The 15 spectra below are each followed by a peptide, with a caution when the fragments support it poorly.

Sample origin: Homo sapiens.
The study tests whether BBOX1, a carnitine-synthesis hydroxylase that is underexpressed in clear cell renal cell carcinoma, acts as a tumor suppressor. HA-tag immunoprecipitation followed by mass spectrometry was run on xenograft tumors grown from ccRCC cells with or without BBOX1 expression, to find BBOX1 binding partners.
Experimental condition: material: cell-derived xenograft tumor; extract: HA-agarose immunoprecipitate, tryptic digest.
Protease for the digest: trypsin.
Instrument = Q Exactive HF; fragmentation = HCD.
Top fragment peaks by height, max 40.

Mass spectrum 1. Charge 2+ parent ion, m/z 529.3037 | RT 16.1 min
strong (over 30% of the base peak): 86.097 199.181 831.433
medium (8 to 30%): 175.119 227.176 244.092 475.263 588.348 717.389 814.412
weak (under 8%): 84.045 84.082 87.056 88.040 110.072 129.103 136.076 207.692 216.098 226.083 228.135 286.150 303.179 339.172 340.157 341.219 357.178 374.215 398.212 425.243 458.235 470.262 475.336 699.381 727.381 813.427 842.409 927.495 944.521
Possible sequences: none found

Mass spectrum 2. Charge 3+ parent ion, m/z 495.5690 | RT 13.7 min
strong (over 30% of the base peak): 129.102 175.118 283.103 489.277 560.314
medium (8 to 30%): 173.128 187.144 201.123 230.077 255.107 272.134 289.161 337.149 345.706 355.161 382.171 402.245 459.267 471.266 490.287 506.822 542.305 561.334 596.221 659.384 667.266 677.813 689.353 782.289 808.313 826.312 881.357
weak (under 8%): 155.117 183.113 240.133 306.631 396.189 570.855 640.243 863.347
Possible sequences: {"KATDAEADVASLNR, carrying an aluminium ion in place of three protons (+23.958 Da) at an undetermined site": "very likely"}
Peaks accounted for: SL-CO internal (173.128), y1 (175.118), b2-NH3 (183.113), SL internal (201.123), y2-NH3 (272.134), y2 (289.161), y3 (402.245), y4-H2O (471.266), y4 (489.277), y5-H2O (542.305), y5 (560.314), y6 (659.384), b8 (826.312)

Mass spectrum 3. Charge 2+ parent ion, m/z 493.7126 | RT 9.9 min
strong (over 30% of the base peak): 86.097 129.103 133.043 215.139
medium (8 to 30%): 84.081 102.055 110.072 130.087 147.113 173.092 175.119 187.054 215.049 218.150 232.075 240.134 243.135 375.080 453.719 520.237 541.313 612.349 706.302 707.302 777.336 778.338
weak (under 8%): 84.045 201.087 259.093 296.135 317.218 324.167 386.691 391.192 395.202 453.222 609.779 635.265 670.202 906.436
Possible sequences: {"C[Pyro-carbamidomethyl]AC[Carbamidomethyl]ASHVAK": "likely"}
Peaks accounted for: imm(K-NH3) (84.081), imm(H) (110.072), y1-H2O (129.103), y1-NH3 (130.087), imm(C(cam)) (133.043), y1 (147.113), a2 (187.054), b2 (215.049), y2 (218.150), ASH internal (296.135), y3 (317.218), SHV internal (324.167), b3 (375.080), y7²⁺ (386.691), ASHV internal (395.202), y5 (541.313), y6 (612.349), b6 (670.202)

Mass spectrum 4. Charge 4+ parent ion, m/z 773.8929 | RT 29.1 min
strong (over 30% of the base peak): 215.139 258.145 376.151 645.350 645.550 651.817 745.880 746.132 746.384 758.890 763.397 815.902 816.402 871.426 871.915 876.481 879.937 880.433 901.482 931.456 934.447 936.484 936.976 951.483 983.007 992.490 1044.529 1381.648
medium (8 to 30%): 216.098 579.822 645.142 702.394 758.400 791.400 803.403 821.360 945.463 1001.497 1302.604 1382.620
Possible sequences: {"LTKDFSALESQLQDTQELLQEENRQK as its M+1 isotope": "likely"}
Peaks accounted for: b2 (215.139), y2-NH3 (258.145), b7-NH3 (746.384), y12²⁺ (758.400), b7 (763.397), y6 (803.403), y13²⁺ (815.902), y13²⁺ 13C (816.402), y14-NH3²⁺ (871.426), b8 (876.481), y14²⁺ (879.937), y14²⁺ 13C (880.433), y7 (931.456), y15²⁺ (936.484), y8 (1044.529)

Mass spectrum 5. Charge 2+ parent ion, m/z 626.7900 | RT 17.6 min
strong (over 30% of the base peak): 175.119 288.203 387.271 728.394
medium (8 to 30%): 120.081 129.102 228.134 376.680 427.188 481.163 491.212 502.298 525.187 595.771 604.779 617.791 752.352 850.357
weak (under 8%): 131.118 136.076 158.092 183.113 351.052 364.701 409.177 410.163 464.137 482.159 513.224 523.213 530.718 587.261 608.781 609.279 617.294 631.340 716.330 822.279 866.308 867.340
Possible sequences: {"LNGTDPEDVIR, carrying an aluminium ion in place of three protons (+23.958 Da) at an undetermined site": "very likely"}
Peaks accounted for: y1-NH3 (158.092), y1 (175.119), b2 (228.134), y2 (288.203), y6²⁺ (364.701), y3 (387.271), y4 (502.298), y9²⁺ (513.224), b5 (525.187), precursor-H2O²⁺ (617.791), y5 (631.340), y6 (728.394), y7-NH3 (850.357), b8 (866.308)

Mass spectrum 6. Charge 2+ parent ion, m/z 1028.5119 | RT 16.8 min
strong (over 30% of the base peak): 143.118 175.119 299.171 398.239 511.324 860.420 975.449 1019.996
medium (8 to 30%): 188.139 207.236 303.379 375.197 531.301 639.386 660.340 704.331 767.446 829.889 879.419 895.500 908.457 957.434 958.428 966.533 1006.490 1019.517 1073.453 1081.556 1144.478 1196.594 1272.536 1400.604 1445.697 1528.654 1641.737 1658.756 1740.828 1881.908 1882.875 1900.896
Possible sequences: {"[Carbamidomethyl]-IQVLQQQADDAEERAER": "likely"}
Peaks accounted for: a1 (143.118), y1 (175.119), b2 (299.171), y3 (375.197), b3 (398.239), b4 (511.324), y4 (531.301), b5 (639.386), y5 (660.340), b6 (767.446), y14²⁺ (829.889), y7 (860.420), y15²⁺ (879.419), b7 (895.500), y8-H2O (957.434), y8-NH3 (958.428), b8 (966.533), y8 (975.449), precursor-H2O²⁺ (1019.517), precursor-NH3²⁺ (1019.996), y9-NH3 (1073.453), b9 (1081.556), y10-NH3 (1144.478), b10 (1196.594), y11-NH3 (1272.536), y12-NH3 (1400.604), y13-NH3 (1528.654), y14-NH3 (1641.737), y14 (1658.756), y15-NH3 (1740.828), b16 (1881.908)

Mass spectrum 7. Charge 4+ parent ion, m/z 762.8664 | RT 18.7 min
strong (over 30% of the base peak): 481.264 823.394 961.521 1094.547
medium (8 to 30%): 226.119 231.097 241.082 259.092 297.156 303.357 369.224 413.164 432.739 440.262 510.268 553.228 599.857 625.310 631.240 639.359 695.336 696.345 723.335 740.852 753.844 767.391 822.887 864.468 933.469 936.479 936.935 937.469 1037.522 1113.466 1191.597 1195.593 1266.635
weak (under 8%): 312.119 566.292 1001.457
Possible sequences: {"KDYQTSPLLETQAEDHPPRLYGC[Carbamidomethyl]SNK as its M+1 isotope": "toss-up"}
Peaks accounted for: b2-H2O (226.119), a6 (695.336), a6 13C (696.345), b6 (723.335), b8 (933.469), y16²⁺ (936.935), y17²⁺ (1001.457), y9 (1094.547), y10 (1191.597)

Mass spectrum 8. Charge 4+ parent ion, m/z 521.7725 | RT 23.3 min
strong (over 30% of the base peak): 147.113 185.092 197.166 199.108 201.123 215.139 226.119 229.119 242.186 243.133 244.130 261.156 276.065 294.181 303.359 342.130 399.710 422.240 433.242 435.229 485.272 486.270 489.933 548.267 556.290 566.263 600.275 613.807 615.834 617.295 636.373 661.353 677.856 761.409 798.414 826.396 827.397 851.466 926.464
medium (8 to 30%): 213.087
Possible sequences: none found

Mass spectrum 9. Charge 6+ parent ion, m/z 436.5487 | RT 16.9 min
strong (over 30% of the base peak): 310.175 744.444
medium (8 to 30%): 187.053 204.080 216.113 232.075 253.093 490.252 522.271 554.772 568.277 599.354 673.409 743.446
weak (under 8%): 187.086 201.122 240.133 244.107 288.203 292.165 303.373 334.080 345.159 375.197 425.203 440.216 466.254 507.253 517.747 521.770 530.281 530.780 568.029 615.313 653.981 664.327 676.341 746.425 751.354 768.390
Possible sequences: {"C[Carbamidomethyl]ALGWDHQEKLQLHESQKDYK as its M+1 isotope": "very likely"}
Modifications: carbamidomethylation on C1; Matched intensity: 25%; Organism: Homo sapiens
Peaks accounted for: a2 (204.080), b2 (232.075), y2-H2O (292.165), y2 (310.175), b3 (345.159), y3 (425.203), y7-H2O²⁺ (440.216), y8²⁺ (517.747), y5-NH3 (664.327), y6 (768.390)

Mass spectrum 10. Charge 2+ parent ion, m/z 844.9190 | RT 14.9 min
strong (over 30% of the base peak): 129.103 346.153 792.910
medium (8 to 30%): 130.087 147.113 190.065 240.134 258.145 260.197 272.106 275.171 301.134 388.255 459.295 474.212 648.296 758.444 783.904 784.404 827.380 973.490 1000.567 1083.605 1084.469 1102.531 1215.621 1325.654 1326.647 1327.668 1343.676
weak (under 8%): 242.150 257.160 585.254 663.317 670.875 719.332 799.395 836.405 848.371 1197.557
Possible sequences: {"[Carbamidomethyl]-C[Carbamidomethyl]KQLEEEQQALQK": "likely", "C[Carbamidomethyl]K[Carbamidomethyl]QLEEEQQALQK": "long shot"}
Peaks accounted for, assuming the first: y1-H2O (129.103), y1-NH3 (130.087), y1 (147.113), a1 (190.065), QL internal (242.150), y2-H2O (257.160), y2-NH3 (258.145), y2 (275.171), b2 (346.153), y3 (388.255), y4 (459.295), b3 (474.212), b6-H2O (827.380), precursor-NH3²⁺ (836.405), y8 (973.490), b8-H2O (1084.469), y9 (1102.531), y10 (1215.621), y11-H2O (1325.654), y11-NH3 (1326.647), y11 (1343.676)

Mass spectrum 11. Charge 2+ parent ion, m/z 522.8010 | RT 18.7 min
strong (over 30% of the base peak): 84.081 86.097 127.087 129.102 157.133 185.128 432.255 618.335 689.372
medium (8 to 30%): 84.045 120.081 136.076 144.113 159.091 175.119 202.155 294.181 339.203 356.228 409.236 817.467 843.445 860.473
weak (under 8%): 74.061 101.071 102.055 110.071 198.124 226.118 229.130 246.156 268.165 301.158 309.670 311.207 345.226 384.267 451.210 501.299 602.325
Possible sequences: {"ALK[Carbamyl]AWSVAR": "very likely"}
Modifications: carbamylation on K3; Matched intensity: 65%; Organism: Bos taurus
Peaks accounted for: imm(L/I) (86.097), a2 (157.133), imm(W) (159.091), y1 (175.119), b2 (185.128), y2-NH3 (229.130), y2 (246.156), y5-NH3²⁺ (301.158), y5²⁺ (309.670), b3-NH3 (339.203), y3 (345.226), b3 (356.228), y4 (432.255), y5 (618.335), y6 (689.372), y7-NH3 (843.445), y7 (860.473)

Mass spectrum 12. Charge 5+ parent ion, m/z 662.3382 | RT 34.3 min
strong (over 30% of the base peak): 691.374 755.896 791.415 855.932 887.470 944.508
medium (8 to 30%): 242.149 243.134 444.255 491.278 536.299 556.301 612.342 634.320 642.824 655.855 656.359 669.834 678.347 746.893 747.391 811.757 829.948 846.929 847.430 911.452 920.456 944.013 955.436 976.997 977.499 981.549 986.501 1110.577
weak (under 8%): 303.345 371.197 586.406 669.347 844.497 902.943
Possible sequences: {"QVE[Methyl]QEKSELQAALEEAEASLEHEEGKILR": "toss-up", "QVEQE[Methyl]KSELQAALEEAEASLEHEEGKILR": "long shot", "QVEQEKSE[Methyl]LQAALEEAEASLEHEEGKILR": "long shot", "QVEQEK[Methyl]SELQAALEEAEASLEHEEGKILR": "long shot"}
Peaks accounted for, assuming the first: LQ internal (242.149), VE[Methyl] internal (243.134), b3 (371.197), y8²⁺ (491.278), y5 (586.406), y10²⁺ (612.342), b11-NH3²⁺ (634.320), b11²⁺ (642.824), y11²⁺ (655.855), y11²⁺ 13C (656.359), b12-H2O²⁺ (669.347), b12-NH3²⁺ (669.834), b12²⁺ (678.347), y12²⁺ (691.374), y13-H2O²⁺ (746.893), y13-NH3²⁺ (747.391), y13²⁺ (755.896), y14²⁺ (791.415), y7 (844.497), y15-H2O²⁺ (846.929), y15-NH3²⁺ (847.430), y15²⁺ (855.932), y16-H2O²⁺ (911.452), y16²⁺ (920.456), b8-NH3 (955.436), y17²⁺ (976.997), y17²⁺ 13C (977.499), y8 (981.549), y9 (1110.577)

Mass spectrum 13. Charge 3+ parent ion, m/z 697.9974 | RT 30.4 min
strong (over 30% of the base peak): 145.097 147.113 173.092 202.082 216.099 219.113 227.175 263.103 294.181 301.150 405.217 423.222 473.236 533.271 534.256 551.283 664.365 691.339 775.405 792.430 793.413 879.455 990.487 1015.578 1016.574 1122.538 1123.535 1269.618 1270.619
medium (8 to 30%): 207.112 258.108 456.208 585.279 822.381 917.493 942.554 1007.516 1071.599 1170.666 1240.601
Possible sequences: {"ATSNVFAMFDQSQIQEFK as its M+1 isotope": "very likely"}
Modifications: none; Matched intensity: 80%
Peaks accounted for: a2 (145.097), y1 (147.113), b2 (173.092), SN internal (202.082), QS internal (216.099), FA internal (219.113), QE internal (258.108), FD internal (263.103), y2 (294.181), SNV internal (301.150), y3-H2O (405.217), y3 (423.222), b5-NH3 (456.208), b5 (473.236), y4-H2O (533.271), y4-NH3 (534.256), y4 (551.283), y5 (664.365), b7 (691.339), y6-NH3 (775.405), y6 (792.430), b8 (822.381), y7 (879.455), y8-NH3 (990.487), y8 (1007.516), y9 (1122.538), y9 13C (1123.535), y10 (1269.618), y10 13C (1270.619)

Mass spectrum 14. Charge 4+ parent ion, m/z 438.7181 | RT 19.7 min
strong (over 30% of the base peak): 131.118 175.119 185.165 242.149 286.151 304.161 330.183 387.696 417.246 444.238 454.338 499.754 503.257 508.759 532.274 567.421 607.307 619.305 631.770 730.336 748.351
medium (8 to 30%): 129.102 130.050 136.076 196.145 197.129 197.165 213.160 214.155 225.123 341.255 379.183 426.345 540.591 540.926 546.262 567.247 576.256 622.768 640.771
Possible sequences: {"IQLVEEELDRAQER plus an aluminium ion in place of three protons (+23.958 Da), site not determined": "very likely"}
Peaks accounted for: y1 (175.119), LV-CO internal (185.165), LV internal (213.160), a2 (214.155), b2-NH3 (225.123), b2 (242.149), y2-H2O (286.151), y2 (304.161), y5²⁺ (330.183), y6-NH3²⁺ (379.183), y6²⁺ (387.696), y7²⁺ (444.238), y8-H2O²⁺ (499.754), y4 (503.257), y8²⁺ (508.759), b5 (607.307), y10-H2O²⁺ (640.771)

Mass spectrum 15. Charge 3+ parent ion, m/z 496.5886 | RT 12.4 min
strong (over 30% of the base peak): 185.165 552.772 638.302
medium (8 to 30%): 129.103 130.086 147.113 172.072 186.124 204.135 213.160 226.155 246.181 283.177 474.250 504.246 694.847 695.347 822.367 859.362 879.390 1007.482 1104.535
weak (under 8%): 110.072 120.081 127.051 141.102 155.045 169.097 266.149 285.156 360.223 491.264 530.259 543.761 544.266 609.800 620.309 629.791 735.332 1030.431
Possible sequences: {"VLGNPK[Carbamidomethyl]SDEMNVK": "likely"}
Peaks accounted for: y1-H2O (129.103), y1-NH3 (130.086), y1 (147.113), GN internal (172.072), a2 (185.165), b2 (213.160), y2 (246.181), PK[Carbamidomethyl] internal (283.177), LGN internal (285.156), y3 (360.223), y4 (491.264), y8²⁺ (504.246), y9-H2O²⁺ (543.761), y9-H2O²⁺ 13C (544.266), y9²⁺ (552.772), y10²⁺ (609.800), y5 (620.309), y11-NH3²⁺ (629.791), y11²⁺ (638.302), y12²⁺ (694.847), y12²⁺ 13C (695.347), y6 (735.332), y7 (822.367), y8 (1007.482), y9 (1104.535)